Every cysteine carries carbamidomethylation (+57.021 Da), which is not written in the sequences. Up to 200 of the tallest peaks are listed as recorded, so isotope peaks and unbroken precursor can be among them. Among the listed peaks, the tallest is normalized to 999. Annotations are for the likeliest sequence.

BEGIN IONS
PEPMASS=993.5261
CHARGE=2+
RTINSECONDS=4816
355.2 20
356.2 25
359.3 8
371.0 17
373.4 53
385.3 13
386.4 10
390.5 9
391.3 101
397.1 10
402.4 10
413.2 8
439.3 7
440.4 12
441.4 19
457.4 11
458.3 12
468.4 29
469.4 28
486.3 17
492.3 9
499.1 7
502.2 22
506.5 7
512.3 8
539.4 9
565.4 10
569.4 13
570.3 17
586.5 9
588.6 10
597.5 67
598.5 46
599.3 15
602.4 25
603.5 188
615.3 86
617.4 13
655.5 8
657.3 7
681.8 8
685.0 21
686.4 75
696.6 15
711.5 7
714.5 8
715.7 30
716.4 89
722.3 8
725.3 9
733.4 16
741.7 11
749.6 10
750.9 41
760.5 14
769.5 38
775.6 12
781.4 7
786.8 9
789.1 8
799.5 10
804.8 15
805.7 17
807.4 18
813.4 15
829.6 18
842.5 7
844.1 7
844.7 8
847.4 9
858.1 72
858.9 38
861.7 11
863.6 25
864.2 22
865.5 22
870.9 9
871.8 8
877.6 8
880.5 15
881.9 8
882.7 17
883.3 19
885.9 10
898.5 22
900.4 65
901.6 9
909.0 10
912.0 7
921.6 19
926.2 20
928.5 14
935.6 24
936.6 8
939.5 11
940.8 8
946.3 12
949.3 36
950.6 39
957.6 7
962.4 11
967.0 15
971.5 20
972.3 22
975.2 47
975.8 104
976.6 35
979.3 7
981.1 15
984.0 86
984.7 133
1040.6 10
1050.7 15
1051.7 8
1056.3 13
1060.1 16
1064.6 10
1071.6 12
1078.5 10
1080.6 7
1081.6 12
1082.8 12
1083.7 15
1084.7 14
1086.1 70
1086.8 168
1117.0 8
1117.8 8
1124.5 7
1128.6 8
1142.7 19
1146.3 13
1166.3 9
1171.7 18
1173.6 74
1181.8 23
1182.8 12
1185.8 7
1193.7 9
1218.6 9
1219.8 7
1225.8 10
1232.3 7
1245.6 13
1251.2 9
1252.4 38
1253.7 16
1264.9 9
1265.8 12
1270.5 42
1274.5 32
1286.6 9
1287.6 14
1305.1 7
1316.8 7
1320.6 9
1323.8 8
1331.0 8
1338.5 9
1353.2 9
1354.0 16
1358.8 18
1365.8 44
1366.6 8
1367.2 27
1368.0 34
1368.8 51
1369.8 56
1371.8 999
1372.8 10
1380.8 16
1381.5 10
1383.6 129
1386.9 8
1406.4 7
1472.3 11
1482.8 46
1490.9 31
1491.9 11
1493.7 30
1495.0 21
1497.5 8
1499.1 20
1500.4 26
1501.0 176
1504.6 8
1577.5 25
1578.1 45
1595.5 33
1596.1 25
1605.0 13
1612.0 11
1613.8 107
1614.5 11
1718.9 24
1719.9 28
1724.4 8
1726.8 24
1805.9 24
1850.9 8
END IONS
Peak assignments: b3-17 (356.2), y3 (391.3), b4-18 (468.4), b5-18 (597.5), y5 (603.5), b5 (615.3), y12^2 (686.4), y6 (716.4), y13^2 (750.9), y15^2 (864.2), b8 (900.4), b8 M+1 (901.6), precursor-18^2 (984.7), y9 (1086.8), y10 (1173.6), b11 (1270.5), b12-18 (1365.8), y12 (1371.8), y12 M+1 (1372.8), b12 (1383.6), y13-18 (1482.8), y13 (1501.0), y14 (1613.8), y15 (1726.8), b16 (1805.9)
Ranked matches: {"QMIIEPTSPCLLPDPLR[Label:13C(6)]": "99%"}
Modified residues: a heavy SILAC label on R17; Formula: C81[13C]6H146N22O26S2; Monoisotopic mass: 1985.0421 Da; Mass error: -2.3 ppm; Cleavages seen: 10 of 16; Organism: Mus musculus; Observed mass: 1985.038 Da

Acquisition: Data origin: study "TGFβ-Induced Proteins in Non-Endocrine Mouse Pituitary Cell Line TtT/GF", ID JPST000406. Taxon: Mus musculus. Sample details: strain: TtT/GF; material: cultured cells; silac mix: vehicle (light) and SB431542 TGFβ receptor I inhibitor (heavy); fraction: fraction 4. Enzymatic digestion was performed using trypsin. MS used: LTQ Orbitrap. Expect fragment mass errors of up to 0.5 m/z.